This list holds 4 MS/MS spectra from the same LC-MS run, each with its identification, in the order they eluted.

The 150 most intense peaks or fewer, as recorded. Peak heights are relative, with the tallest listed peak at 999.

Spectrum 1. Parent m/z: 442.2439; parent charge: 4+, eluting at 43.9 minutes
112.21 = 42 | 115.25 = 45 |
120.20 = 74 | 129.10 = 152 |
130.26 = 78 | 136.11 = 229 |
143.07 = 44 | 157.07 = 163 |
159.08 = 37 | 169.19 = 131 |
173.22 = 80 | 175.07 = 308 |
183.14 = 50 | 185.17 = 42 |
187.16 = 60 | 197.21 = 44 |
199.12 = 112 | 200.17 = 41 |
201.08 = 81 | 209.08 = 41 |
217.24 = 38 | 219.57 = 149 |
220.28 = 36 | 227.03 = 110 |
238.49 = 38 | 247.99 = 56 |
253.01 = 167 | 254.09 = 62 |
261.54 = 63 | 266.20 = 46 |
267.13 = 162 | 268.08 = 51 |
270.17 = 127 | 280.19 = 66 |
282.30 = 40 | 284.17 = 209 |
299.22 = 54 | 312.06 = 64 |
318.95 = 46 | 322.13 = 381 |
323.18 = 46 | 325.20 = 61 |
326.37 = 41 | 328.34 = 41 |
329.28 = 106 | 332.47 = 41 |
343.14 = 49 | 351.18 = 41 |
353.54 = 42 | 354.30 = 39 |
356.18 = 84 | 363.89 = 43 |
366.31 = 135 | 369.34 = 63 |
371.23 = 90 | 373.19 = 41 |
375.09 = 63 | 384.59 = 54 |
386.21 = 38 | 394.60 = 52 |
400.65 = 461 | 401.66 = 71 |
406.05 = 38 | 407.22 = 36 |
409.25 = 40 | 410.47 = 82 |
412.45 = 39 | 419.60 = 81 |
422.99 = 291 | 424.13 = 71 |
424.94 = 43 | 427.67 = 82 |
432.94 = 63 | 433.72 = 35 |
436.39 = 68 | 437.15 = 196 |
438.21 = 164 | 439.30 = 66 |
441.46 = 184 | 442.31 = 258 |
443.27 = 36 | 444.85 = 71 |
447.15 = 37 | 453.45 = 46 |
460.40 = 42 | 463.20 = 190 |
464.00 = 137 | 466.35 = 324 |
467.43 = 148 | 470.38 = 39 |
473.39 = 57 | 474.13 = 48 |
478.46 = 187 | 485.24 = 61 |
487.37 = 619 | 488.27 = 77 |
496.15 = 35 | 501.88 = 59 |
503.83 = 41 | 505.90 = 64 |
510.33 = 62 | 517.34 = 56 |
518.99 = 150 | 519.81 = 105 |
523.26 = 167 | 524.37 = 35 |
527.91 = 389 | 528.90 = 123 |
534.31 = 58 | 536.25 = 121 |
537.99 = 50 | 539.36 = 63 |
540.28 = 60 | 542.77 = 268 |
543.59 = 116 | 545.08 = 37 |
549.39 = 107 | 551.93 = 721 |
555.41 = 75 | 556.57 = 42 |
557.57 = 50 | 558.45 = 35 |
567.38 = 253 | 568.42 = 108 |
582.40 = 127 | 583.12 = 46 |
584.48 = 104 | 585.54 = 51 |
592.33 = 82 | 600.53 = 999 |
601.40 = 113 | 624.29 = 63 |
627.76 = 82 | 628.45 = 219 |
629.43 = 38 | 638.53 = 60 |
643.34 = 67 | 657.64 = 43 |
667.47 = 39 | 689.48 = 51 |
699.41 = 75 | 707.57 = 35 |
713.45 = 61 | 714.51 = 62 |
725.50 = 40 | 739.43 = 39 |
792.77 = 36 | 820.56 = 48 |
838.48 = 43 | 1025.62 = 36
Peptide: LRPVTPEELAERAER 0.99
Marked peaks: y1-H2O+ (157.07), y1+ (175.07), b2+ (270.17), b5++ (284.17), y6++ (366.31), y10+++ (400.65), y7++ (422.99), b4+ (466.35), y8++ (487.37), b5-H2O+ (549.39), y9++ or y14+++ (551.93), b5+ (567.38), b5+ isotope (568.42), y10++ (600.53)

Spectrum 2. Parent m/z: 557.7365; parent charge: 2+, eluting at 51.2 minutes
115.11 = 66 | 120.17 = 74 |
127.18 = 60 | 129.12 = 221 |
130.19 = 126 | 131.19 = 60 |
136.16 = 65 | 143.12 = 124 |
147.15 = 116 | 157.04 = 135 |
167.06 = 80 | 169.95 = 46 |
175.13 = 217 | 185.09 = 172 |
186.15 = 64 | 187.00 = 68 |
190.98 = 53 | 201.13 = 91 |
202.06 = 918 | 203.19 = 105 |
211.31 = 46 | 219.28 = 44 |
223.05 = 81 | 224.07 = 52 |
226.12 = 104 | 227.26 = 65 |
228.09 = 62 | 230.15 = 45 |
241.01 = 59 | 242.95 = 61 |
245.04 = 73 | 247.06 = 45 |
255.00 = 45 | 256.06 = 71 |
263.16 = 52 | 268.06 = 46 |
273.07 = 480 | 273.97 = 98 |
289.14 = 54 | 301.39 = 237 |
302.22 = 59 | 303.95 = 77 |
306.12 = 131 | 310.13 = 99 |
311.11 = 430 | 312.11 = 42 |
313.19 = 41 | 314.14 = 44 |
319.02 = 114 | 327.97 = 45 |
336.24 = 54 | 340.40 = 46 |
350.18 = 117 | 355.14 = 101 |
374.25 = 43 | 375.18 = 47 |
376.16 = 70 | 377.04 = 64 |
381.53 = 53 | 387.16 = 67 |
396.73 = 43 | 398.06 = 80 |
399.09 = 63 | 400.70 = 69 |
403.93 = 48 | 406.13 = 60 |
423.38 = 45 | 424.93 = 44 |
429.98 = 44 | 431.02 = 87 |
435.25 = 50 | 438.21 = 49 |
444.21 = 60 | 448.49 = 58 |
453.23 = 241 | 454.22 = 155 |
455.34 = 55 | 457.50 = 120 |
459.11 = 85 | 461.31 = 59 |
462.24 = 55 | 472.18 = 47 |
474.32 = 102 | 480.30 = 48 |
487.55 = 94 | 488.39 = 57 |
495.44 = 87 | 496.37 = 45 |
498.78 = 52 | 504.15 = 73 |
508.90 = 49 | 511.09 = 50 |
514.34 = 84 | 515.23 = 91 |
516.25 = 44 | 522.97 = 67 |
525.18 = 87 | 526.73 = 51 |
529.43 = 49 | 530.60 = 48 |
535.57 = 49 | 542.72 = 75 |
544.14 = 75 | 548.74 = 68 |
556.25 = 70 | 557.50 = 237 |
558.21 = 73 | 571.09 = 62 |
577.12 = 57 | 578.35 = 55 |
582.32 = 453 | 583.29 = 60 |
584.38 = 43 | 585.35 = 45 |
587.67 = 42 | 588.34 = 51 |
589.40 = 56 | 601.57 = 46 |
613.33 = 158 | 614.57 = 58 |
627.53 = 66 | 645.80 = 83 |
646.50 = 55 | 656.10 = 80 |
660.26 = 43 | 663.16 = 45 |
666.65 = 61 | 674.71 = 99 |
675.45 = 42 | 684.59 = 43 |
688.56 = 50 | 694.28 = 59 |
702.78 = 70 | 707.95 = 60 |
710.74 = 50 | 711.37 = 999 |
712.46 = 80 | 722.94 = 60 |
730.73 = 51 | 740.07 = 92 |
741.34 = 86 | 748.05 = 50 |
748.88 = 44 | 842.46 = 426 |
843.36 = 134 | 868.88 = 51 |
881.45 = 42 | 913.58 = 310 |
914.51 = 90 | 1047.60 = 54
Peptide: SNAMEEFMR 0.99
Marked peaks: imm F (120.17), y1-H2O+ (157.04), y1+ (175.13), b2-NH3+ (185.09), b2+ (202.06), b3-NH3+ (256.06), b3+ (273.07), y2-NH3+ (289.14), y2+ (306.12), b4-NH3+ (387.16), y3-H2O+ (435.25), y3+ (453.23), y7++ (457.50), y8++ (514.34), b5-H2O+ (515.23), y4+ (582.32), y4+ isotope (583.29), y5-NH3+ (694.28), y5+ (711.37), y5+ isotope (712.46), y6+ (842.46), y6+ isotope (843.36), y7+ (913.58), y7+ isotope (914.51)

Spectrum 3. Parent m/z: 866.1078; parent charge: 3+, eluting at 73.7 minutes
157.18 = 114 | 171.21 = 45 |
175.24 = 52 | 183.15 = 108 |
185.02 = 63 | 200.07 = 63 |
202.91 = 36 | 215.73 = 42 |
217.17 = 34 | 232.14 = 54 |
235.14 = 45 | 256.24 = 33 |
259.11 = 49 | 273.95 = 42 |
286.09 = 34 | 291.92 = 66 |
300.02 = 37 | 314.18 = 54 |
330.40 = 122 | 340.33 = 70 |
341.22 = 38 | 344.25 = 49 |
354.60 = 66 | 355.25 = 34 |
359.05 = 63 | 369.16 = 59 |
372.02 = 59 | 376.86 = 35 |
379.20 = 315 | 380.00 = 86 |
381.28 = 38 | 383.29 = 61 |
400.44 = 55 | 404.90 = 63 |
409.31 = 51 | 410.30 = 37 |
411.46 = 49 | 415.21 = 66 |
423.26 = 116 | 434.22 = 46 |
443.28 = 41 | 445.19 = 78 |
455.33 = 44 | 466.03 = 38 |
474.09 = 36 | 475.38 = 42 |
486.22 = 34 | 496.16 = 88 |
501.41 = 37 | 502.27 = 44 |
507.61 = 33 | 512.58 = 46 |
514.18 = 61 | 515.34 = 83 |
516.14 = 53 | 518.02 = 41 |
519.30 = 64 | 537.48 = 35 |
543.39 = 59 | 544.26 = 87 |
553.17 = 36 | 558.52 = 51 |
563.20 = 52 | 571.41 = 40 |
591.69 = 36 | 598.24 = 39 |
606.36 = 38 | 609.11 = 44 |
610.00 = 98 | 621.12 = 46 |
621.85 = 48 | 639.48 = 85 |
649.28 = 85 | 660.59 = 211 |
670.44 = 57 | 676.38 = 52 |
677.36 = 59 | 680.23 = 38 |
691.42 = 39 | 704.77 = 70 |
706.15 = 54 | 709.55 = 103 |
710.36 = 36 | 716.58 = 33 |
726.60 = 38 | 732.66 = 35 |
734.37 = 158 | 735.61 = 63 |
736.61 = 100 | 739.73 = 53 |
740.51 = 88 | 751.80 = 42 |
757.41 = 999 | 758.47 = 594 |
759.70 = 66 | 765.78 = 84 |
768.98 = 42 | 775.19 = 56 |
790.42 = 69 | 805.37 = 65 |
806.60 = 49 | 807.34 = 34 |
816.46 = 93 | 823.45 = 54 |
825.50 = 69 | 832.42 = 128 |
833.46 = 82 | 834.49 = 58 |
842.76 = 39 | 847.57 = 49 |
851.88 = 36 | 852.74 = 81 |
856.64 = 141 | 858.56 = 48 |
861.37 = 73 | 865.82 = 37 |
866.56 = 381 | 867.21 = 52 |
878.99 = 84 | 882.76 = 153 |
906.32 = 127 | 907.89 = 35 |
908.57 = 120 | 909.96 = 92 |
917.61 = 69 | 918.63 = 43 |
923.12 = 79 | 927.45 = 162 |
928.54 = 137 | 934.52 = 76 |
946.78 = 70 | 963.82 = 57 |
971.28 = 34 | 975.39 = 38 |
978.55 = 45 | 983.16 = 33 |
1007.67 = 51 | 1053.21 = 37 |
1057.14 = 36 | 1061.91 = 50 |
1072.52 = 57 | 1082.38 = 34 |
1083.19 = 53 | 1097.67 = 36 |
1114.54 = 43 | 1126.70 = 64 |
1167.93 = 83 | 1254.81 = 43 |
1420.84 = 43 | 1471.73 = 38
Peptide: ALEEAGYVTPTPIQAQAVPPAMEGR 0.99
Marked peaks: a2+ or y1-H2O+ (157.18), y1+ (175.24), y2+ (232.14), b3+ (314.18), y7++ (379.20), b4+ (443.28), b5-H2O+ (496.16), y5+ (563.20), b6+ (571.41), y6+ (660.59), b7+ (734.37), y7-NH3+ (740.51), y7+ (757.41), y7+ isotope (758.47), y16++ (832.42), y8+ (856.64), y17++ (882.76), y9+ (927.45), b9+ (934.52), y11+ (1126.70)

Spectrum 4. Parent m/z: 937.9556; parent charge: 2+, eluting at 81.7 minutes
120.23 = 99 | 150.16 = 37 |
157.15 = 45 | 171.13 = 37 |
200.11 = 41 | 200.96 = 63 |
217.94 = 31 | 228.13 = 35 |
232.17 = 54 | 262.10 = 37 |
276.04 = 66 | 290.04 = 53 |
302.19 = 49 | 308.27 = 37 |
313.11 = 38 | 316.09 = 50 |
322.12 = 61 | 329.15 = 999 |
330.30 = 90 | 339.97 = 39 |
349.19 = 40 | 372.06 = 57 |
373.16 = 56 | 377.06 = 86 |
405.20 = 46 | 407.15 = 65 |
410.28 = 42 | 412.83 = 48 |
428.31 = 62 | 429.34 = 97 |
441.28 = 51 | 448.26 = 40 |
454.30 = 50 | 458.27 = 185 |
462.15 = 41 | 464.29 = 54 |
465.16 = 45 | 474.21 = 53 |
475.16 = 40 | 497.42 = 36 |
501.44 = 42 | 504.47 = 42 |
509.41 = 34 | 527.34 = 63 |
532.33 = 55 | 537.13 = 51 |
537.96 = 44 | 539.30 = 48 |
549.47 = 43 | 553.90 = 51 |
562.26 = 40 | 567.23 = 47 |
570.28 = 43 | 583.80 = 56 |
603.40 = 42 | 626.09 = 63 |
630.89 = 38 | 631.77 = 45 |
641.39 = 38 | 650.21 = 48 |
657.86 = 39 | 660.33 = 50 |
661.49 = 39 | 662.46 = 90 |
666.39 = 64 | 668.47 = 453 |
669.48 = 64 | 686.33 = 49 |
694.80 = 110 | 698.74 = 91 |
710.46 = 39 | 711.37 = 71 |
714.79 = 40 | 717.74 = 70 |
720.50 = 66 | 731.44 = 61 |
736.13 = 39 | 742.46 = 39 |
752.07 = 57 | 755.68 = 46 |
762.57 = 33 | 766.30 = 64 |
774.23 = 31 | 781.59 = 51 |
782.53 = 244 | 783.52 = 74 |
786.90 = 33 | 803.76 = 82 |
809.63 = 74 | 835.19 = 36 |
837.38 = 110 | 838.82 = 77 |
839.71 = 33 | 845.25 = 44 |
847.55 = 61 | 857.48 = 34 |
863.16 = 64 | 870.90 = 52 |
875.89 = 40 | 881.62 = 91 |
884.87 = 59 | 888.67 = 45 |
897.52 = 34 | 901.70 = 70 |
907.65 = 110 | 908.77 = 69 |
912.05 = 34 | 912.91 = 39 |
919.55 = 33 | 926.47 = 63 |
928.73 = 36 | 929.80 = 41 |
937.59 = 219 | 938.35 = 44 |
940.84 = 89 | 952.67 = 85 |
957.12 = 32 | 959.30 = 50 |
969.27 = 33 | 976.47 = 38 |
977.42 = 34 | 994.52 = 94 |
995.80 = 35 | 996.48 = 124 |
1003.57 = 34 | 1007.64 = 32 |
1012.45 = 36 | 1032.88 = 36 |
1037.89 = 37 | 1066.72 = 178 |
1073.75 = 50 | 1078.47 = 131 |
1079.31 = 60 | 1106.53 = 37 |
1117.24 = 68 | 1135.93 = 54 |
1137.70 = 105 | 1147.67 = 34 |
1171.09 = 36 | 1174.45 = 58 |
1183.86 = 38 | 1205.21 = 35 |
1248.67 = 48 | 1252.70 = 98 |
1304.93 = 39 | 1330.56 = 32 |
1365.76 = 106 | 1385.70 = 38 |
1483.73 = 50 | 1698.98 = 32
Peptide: GMSFSLDANAVNPLEPGR 0.99
Marked peaks: imm F (120.23), y1-H2O+ (157.15), b2-H2O+ (171.13), y2+ (232.17), y3+ (329.15), b4-H2O+ (405.20), y4-NH3+ (441.28), y4+ (458.27), y6+ (668.47), y6+ isotope (669.48), a7+ (710.46), y7+ (782.53), y7+ isotope (783.52), y8+ (881.62), y9+ (952.67), b10-H2O+ (976.47), b10+ (994.52), y10+ (1066.72), y11+ (1137.70), y12+ (1252.70), y13+ (1365.76)

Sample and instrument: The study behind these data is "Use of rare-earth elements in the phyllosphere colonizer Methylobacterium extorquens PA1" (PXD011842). Species of origin: Methylorubrum extorquens PA1. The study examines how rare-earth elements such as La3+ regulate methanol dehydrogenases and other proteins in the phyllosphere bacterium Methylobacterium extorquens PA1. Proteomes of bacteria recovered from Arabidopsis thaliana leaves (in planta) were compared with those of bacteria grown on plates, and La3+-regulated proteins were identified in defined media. Experimental condition: strain: PA1; material: bacterial cells. The peptides come from proteins digested with trypsin. Instrument: Orbitrap Fusion; fragmentation: HCD. Fragment tolerance: 0.5 m/z.